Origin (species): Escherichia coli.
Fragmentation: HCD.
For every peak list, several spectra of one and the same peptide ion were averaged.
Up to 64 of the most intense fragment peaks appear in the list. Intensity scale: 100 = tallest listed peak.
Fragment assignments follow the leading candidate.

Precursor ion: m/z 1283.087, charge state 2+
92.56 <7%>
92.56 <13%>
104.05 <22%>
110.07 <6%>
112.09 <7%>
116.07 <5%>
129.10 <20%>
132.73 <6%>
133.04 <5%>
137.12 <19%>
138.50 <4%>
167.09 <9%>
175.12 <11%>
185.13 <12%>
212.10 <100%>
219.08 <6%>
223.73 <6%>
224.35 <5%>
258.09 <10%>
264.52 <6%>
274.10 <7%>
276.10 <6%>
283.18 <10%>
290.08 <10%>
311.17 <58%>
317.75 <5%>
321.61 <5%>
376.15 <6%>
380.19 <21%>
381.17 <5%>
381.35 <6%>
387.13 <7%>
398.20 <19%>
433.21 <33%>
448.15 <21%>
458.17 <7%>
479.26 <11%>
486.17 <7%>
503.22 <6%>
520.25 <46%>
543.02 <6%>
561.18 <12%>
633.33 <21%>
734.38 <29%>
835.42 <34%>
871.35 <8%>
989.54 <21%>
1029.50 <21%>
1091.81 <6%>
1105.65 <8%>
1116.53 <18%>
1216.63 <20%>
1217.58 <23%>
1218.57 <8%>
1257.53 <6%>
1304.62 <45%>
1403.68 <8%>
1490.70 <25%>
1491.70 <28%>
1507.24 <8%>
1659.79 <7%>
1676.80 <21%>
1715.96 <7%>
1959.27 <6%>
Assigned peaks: 433.21 [y5]; 1029.50 [y11]; 1116.53 [y12 +S]; 1217.58 [y13 +T]; 1304.62 [y14 +S]; 1403.68 [y15 +V]; 1490.70 [y16 +S]; 1676.80 [y18 +SV]; 219.08 [b2 +MS]; 276.10 [b3 +G]; 1659.79 [y18-NH3]; 258.09 [b3-H2O]; 387.13 [b4-H2O]; 561.18 [b6-H2O]; 871.35 [b9-H2O]; 274.10 [int SGE]; 290.08 [int GEC]; 311.17 [int PNV]; 398.20 [int PNVS]; 104.05 [imm. M]; 110.07 [imm. H]; 112.09 [imm. R-NH3]; 1218.57 [y13 M+1]; 1491.70 [y16 M+1]
Proposed peptides:
1. MSGECAPNVSVSVSTSHTTISGGGSRG	good, 90%
Explained intensity: 43% | Order not shown by the fragments: M1-S2, E4-V9, S10-V11, H17-G22, G23-G27